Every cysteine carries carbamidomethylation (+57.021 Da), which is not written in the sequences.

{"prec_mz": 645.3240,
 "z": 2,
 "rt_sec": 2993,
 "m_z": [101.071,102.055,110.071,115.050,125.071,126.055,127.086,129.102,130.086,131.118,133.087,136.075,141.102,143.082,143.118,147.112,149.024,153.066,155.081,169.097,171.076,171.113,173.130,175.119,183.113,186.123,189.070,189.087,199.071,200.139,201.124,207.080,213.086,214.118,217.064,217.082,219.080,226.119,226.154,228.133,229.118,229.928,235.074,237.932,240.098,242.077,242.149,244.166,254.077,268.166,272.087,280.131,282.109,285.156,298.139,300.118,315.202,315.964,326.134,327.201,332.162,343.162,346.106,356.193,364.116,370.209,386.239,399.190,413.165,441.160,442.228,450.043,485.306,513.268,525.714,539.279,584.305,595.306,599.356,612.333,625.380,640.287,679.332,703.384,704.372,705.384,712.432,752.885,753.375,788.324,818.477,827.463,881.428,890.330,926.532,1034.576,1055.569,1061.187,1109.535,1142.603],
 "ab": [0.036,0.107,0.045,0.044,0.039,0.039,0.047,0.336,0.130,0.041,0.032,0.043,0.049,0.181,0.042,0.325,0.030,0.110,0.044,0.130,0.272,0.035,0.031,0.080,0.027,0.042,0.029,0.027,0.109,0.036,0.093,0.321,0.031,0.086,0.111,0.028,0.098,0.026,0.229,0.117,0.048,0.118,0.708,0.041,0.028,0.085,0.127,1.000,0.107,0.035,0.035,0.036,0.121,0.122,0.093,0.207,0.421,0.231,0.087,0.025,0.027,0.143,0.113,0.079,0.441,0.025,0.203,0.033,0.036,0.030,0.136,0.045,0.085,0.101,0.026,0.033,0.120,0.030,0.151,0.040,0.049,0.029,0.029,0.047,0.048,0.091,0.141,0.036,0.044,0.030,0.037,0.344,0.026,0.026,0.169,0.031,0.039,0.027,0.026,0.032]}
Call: M[+15.9949]SEVDLNVAAPK (0.99)
Source protein: Neuroblast differentiation-associated protein AHNAK (AHNAK, Q09666) | Residues: 571-582 | Protein's organism: Homo sapiens | Residues whose order the peaks leave open: none
What each peak is: 102.055 E immonium, 129.102 y1-H2O, 130.086 y1-NH3, 141.102 AP-CO internal, 143.082 AA internal, 143.118 VA-CO internal, 147.112 y1, 169.097 AP internal, 171.076 b2-CH4SO, 171.113 VA internal, 186.123 NV-CO internal, 189.087 SE-CO internal, 199.071 SE-H2O internal, 200.139 LN-CO internal, 201.124 EV-CO internal, 207.080 a2, 214.118 NV internal, 217.064 b2-H2O, 217.082 SE internal, 226.154 y2-H2O, 228.133 LN internal, 229.118 EV internal, 235.074 b2, 242.149 VAA internal, 244.166 y2, 285.156 NVA internal, 300.118 b3-CH4SO, 315.202 y3, 327.201 LNV internal, 343.162 DLN internal, 346.106 b3-H2O, 356.193 NVAA internal, 364.116 b3, 386.239 y4, 399.190 b4-CH4SO, 442.228 VDLN internal, 485.306 y5, 599.356 y6, 712.432 y7, 827.463 y8, 926.532 y9, 1055.569 y10, 1142.603 y11

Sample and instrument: Organism(s): Homo sapiens. HEPES/NP-40 lysis, reduction, alkylation, in-solution trypsin digestion, C18 desalting, SCX fractionation, Fe-IMAC phosphopeptide enrichment; EASY-nLC C18 nano-LC on a Q Exactive, positive-mode DDA top-10 HCD, 110 min gradient. Sample conditions: material: primary macrophages; treatment: influenza A virus infection (H3N2 Udorn); time: 6 h; extract: phosphopeptide enrichment (iron affinity); method: Q Exactive positive DDA top10 HCD, 110 min gradient. The spectra were recorded with HCD fragmentation.